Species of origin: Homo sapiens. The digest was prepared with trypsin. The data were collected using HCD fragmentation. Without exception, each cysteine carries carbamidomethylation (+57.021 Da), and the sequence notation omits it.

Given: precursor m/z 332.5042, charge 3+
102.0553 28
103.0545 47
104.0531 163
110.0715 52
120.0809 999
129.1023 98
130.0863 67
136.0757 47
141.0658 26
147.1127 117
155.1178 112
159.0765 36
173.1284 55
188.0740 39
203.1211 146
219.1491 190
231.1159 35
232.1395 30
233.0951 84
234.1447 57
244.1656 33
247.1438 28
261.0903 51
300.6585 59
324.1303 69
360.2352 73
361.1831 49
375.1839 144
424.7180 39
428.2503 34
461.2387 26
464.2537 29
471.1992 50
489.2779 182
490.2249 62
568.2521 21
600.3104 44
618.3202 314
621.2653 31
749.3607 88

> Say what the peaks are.
imm(E): 102.0553
imm(M): 104.0531
imm(F): 120.0809
y1-18: 129.1023
y1-17: 130.0863
y1: 147.1127
internal VM-28: 203.1211
a2: 219.1491
internal VM: 231.1159
internal ME-28: 233.0951
b2: 247.1438
internal ME: 261.0903
y5-18^2: 300.6585
y3: 360.2352
y6^2: 375.1839
y7^2: 424.7180
y4: 489.2779
y5-18: 600.3104
y5: 618.3202
y6: 749.3607

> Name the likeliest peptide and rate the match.
1. FVMEEGRK - near certain

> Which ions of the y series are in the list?
y1, y3, y4, y5, y6 and y7.

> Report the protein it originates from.
Fructose-1,6-bisphosphatase 1 (FBP1, P09467), residues 17 to 24.

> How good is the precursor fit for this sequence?
The error is +0.2 ppm relative to the theoretical m/z of 332.5041.

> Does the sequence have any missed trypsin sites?
The count is 1, after R7.